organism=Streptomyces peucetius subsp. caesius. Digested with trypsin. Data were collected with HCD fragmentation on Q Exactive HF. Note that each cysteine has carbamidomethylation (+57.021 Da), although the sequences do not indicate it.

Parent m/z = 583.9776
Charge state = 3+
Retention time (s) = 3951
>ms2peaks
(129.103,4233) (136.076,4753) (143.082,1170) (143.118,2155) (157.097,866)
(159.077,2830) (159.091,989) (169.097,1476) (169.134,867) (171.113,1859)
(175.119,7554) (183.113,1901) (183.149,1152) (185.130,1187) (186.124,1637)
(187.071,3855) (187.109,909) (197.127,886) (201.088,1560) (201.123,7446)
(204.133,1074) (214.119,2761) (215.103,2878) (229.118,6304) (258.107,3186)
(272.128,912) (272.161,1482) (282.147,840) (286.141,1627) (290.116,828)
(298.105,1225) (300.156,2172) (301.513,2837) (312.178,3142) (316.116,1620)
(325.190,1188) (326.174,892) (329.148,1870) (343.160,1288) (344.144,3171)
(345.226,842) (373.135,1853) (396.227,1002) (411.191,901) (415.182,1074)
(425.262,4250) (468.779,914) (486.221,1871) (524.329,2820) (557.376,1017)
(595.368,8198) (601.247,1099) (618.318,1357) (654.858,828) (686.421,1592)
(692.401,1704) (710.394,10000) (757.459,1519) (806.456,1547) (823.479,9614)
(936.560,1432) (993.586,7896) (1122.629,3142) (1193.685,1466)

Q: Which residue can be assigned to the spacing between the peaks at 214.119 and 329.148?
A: The residue mass of aspartate (D) is 115.027, which matches the gap of 115.029.

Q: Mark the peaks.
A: 175.119 -> y1; 312.178 -> y2; 425.262 -> y3; 524.329 -> y4; 595.368 -> y5; 710.394 -> y6; 823.479 -> y7; 936.560 -> y8; 468.779 -> y8^2+; 993.586 -> y9; 1122.629 -> y10; 214.119 -> b3; 329.148 -> b4; 806.456 -> y7-NH3; 186.124 -> a3; 129.103 -> GV-CO internal; 143.118 -> GL-CO internal; 157.097 -> GV internal; 159.077 -> DA-CO internal; 171.113 -> GL internal; 187.071 -> DA internal; 187.109 -> VD-CO internal; 201.088 -> AE internal; 201.123 -> DL-CO internal; 215.103 -> VD internal; 229.118 -> DL internal; 258.107 -> AEG internal; 286.141 -> DAV internal; 298.105 -> DAE-H2O internal; 300.156 -> LDA internal; 316.116 -> DAE internal; 344.144 -> DLD internal; 373.135 -> DAEG internal; 415.182 -> DLDA internal

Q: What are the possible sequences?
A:
  GGVDLDAEGLLDAVLHR | 99%

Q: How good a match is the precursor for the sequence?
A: Calculation gives m/z 583.9758, hence an error of +3.0 ppm.

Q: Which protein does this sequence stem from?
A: AAA family ATPase (OGH68_29940, A0ABY6IE45), residues 321 to 337.

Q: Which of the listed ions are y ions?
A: y1, y2, y3, y4, y5, y6, y7, y8, y9 and y10.

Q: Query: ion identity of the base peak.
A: The ion observed at m/z 710.394 is y6. It represents the last 6 residues (DAVLHR), charge 1+.